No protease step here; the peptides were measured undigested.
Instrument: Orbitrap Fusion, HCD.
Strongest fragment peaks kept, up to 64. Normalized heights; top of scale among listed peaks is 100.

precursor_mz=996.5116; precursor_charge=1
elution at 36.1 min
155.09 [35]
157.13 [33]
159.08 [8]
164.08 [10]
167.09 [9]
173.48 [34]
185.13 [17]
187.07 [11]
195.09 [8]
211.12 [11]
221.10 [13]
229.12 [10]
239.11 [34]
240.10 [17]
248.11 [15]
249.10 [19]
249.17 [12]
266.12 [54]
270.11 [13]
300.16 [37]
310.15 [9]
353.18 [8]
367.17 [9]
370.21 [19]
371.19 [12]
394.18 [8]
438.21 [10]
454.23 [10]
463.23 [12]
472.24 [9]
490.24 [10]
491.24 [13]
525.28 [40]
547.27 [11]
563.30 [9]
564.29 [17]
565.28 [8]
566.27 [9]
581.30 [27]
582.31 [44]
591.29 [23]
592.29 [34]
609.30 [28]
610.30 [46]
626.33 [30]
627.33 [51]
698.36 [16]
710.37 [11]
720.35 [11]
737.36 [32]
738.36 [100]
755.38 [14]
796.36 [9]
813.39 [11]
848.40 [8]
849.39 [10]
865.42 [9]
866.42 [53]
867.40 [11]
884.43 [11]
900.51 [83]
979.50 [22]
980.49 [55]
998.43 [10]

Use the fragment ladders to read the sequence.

The uncharged mass of the precursor at m/z 996.5116 (1+) is 995.504 Da.

b ladder as read from the N-terminus, with a proton (1.007) as the base:
b2 185.13: +184.12 = a gap consistent with A + L/I
b3 300.16: +115.03 = D
b4 371.19: +71.03 = A
b5 472.24: +101.05 = T
b6 609.30: +137.06 = H
b7 737.36: +128.06 = Q
b8 865.42: +128.06 = Q
Interval from the last b ion to the full peptide (MH+ less H2O): 113.08 = L/I

These steps get as far as [184.12]DATHQQL, leaving the gaps open. L = Leu or Ile.

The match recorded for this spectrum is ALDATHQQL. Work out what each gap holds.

Gap 184.12 -> AL (184.121)
Whole peptide: calculated 995.504 Da, measured 995.504.

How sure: 0.99
Fragment annotation: y4+ at 525.28, b3+ at 300.16, a2+ at 157.13, b7+ at 737.36, y5+ at 626.33, b6+ at 609.30, a6+ at 581.30, b6-H2O+ at 591.29, y3-H2O+ at 370.21, b2+ at 185.13, b4+ at 371.19, internal ATHQ at 438.21, b5-H2O+ at 454.23, internal ATH at 310.15, internal THQ at 367.17, b8+ at 865.42, b5+ at 472.24, b4-H2O+ at 353.18, internal HQQ at 394.18